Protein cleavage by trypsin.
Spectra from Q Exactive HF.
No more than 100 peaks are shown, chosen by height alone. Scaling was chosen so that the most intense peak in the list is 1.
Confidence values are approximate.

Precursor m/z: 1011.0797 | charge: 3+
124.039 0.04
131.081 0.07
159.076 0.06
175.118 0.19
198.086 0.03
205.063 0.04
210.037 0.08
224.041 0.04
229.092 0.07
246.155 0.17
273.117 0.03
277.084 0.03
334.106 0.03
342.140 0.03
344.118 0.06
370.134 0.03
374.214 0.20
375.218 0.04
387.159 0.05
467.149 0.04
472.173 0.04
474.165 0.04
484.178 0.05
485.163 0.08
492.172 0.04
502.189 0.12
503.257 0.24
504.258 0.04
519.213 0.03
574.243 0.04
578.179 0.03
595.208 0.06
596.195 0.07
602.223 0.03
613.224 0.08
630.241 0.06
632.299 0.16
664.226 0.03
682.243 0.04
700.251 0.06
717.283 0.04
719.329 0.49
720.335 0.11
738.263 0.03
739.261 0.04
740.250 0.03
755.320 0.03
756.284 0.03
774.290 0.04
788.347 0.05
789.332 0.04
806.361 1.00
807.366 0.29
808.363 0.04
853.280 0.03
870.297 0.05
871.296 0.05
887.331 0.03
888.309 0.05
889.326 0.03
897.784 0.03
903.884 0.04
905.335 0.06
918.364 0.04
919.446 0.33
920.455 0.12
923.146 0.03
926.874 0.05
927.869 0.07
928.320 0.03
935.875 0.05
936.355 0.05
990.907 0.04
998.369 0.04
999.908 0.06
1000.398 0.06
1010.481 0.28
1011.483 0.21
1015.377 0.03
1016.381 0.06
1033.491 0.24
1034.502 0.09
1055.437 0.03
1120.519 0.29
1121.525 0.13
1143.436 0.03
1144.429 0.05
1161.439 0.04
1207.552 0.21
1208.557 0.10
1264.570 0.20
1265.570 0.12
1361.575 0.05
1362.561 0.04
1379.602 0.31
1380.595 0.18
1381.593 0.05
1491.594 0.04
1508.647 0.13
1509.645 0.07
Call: SANNDQSGMGAGAGTGM[Oxidation]EN[Deamidated]GSSNLSSEEQAR
Chance of being right: 99%
Modified residues: oxidation on M17 and deamidation on N19; Mass error: +0.3 ppm; Intensity explained: 80%; Bonds covered: 24 of 30; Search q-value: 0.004; Order not fixed by the main ion series: S1-A2, G10-A11, G12-A13, G14-M17
Interpreted peaks: 131.08 a2+, 159.08 b2+, 175.12 y1+, 205.06 GM[Oxidation] internal, 229.09 NN internal, 246.16 y2+, 273.12 b3+, 277.08 M[Oxidation]E internal, 334.11 GM[Oxidation]E internal, 344.12 NND internal, 370.13 b4-NH3+, 374.21 y3+, 375.22 y3+ iso1, 387.16 b4+, 484.18 b5-H2O+, 485.16 b5-NH3+, 502.19 b5+, 503.26 y4+, 504.26 y4+ iso1, 613.22 b6-NH3+, 630.24 b6+, 632.30 y5+, 700.25 b7-NH3+, 717.28 b7+, 719.33 y6+, 720.34 y6+ iso1, 756.28 b8-H2O+, 774.29 b8+, 788.35 y7-H2O+, 789.33 y7-NH3+, 806.36 y7+, 807.37 y7+ iso1, 808.36 y7+ iso2, 887.33 b9-H2O+, 888.31 b9-NH3+, 903.88 y18-CH4SO++, 905.34 b9+, 919.45 y8+, 920.46 y8+ iso1, 926.87 y18-H2O++, 935.88 y18++, 990.91 y20-H2O++, 999.91 y20++, 1015.38 b11-H2O+, 1016.38 b11-NH3+, 1033.49 y9+, 1034.50 y9+ iso1, 1120.52 y10+, 1121.53 y10+ iso1, 1143.44 b13-H2O+, 1144.43 b13-NH3+, 1161.44 b13+, 1207.55 y11+, 1208.56 y11+ iso1, 1264.57 y12+, 1265.57 y12+ iso1, 1361.58 y13-H2O+, 1362.56 y13-NH3+, 1379.60 y13+, 1380.60 y13+ iso1, 1381.59 y13+ iso2, 1491.59 y14-NH3+, 1508.65 y14+, 1509.65 y14+ iso1